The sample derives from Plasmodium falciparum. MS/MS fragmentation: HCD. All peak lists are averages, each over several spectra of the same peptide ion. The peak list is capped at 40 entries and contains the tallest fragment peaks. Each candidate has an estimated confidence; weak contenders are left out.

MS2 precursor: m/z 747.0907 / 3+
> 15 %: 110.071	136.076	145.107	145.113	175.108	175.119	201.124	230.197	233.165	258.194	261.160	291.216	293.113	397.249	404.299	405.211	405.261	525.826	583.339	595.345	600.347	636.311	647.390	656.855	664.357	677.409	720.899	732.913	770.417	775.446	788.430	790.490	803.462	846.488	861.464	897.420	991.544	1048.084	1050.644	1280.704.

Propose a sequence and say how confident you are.
* (itraq4)-IFIEQALDDFIIK(itraq4)TER (confidence 99%)

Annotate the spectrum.
145.107 (whole tag); 175.119 (y1); 230.197 (a1); 233.165 (FI-CO internal); 258.194 (b1); 261.160 (FI internal); 405.211 (y3); 405.261 (b2); 525.826 (y7++); 583.339 (y8++); 647.390 (b4); 677.409 (y4); 732.913 (y11++); 775.446 (b5); 788.430 (y12-NH3++); 790.490 (y5); 846.488 (b6); 861.464 (y13++); 991.544 (y15++); 1050.644 (y7); 1280.704 (y9)

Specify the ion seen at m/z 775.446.
The signal at m/z 775.446 corresponds to b5, namely the first 5 residues (IFIEQ), charge 1+.

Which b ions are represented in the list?
b1, b2, b4, b5 and b6.

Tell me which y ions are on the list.
y1, y3, y4, y5, y7, y8, y9, y11, y13 and y15.